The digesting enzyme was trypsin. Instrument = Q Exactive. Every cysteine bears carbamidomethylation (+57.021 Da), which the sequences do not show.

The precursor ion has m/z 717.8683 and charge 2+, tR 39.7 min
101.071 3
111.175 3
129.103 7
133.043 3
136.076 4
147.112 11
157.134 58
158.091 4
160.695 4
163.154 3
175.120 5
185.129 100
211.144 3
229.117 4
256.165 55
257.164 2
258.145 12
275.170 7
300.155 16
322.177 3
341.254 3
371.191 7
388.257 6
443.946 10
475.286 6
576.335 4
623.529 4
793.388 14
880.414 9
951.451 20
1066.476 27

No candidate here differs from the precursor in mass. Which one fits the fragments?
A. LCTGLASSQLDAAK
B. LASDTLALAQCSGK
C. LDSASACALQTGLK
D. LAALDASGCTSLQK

D

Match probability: 99%
Peaks accounted for:
101.07 imm(Q)
129.10 y1-H2O
133.04 imm(C(cam))
147.11 y1
157.13 a2
185.13 b2
229.12 internal-LD
256.17 b3
258.15 y2-NH3
275.17 y2
300.16 internal-ALD
371.19 internal-AALD
388.26 y3
475.29 y4
576.34 y5
793.39 y7
880.41 y8
951.45 y9
1066.48 y10